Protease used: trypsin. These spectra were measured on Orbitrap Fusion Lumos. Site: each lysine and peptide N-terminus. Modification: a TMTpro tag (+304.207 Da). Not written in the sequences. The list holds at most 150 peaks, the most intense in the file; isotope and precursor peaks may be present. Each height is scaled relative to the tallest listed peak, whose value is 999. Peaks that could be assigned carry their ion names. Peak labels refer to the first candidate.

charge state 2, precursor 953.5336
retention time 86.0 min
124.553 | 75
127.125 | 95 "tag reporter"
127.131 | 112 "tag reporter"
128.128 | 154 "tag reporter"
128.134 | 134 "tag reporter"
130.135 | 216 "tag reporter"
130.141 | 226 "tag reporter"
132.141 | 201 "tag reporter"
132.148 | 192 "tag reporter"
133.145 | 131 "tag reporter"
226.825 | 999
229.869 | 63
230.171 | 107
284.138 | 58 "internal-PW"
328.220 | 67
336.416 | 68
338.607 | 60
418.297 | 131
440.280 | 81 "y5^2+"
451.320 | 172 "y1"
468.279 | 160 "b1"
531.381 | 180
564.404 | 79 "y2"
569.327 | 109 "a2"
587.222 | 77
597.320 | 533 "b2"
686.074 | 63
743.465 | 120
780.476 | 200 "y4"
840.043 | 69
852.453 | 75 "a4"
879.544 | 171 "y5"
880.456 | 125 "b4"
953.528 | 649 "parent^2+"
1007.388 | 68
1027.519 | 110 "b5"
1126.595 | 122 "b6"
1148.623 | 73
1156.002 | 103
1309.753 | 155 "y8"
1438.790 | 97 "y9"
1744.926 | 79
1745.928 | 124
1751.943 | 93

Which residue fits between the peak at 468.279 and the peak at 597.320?
Gap 129.041: glutamate (E), residue mass 129.043.

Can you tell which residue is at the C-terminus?
Lysine, written K.

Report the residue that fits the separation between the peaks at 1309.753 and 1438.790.
A gap of 129.037 fits glutamate (E), residue mass 129.043.

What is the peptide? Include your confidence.
1. YEPWFVSQ(+0.98)IK | very likely, 95%